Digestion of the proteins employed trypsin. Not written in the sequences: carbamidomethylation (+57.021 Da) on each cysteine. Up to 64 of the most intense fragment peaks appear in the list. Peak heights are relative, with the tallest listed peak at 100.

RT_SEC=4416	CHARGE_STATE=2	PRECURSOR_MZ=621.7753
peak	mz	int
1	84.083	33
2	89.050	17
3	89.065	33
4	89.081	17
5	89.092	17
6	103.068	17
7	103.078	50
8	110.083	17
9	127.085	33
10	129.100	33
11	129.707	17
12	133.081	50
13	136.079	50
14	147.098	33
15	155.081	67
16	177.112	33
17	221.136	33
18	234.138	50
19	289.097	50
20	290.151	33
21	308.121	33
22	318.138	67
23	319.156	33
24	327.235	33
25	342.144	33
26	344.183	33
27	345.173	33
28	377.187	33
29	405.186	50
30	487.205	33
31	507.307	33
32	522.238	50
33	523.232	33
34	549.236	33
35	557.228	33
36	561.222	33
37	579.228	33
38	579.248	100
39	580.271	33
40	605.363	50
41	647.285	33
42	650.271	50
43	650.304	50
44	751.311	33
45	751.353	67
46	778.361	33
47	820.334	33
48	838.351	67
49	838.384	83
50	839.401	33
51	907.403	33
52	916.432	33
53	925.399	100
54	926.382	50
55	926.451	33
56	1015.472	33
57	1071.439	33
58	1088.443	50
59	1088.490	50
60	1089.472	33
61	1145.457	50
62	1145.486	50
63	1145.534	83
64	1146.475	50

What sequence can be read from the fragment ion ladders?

The 2+ precursor at m/z 621.7753 corresponds to a neutral mass of 1241.536 Da.

y series from the C-terminal end, starting value H2O + H+ (19.018):
y2 234.138: +215.120 = a gap that fits K + S (order open)
y4 522.238: +288.100 = a gap that fits C(+57.02) + Q (order open)
y5 579.248: +57.010 = G
y6 650.304: +71.056 = A
y7 751.353: +101.049 = T
y8 838.384: +87.031 = S
y9 925.399: +87.015 = S
y11 1145.486: +220.087 = a gap that fits G + Y (order open)
Subtracting the last y ion from MH+: 97.06 = P

Here is the b series, read from the N-terminus and starting from a proton (1.007):
b2 155.081: +154.074 = a gap that fits G + P (order open)
b3 318.138: +163.057 = Y
b4 405.186: +87.048 = S

Joining the ladders at b 155.081 and y 1145.486: 57.02 = G

Putting the steps together: PGYSSTAG(288.100 Da)(215.120 Da). This is not a full sequence.

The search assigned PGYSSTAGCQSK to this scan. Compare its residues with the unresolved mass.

288.100 Da is C[Carbamidomethyl]Q, whose residues add up to 288.089.
215.120 Da is SK, whose residues add up to 215.127.
Whole peptide: calculated 1241.535 Da, measured 1241.536.

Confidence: very strong
Annotation: 84.08 imm. K-NH3, 127.09 a2, 129.10 y1-H2O, 155.08 b2, 234.14 y2, 289.10 internal AGC, 290.15 a3, 308.12 internal GYS, 318.14 b3, 344.18 y3-H2O, 345.17 y3-NH3, 377.19 a4, 405.19 b4, 522.24 y4, 579.25 y5, 650.30 y6, 751.35 y7, 820.33 y8-H2O, 838.38 y8, 839.40 y8 iso1, 907.40 y9-H2O, 925.40 y9, 1071.44 y10-NH3, 1088.49 y10, 1145.49 y11, 1146.48 y11 iso1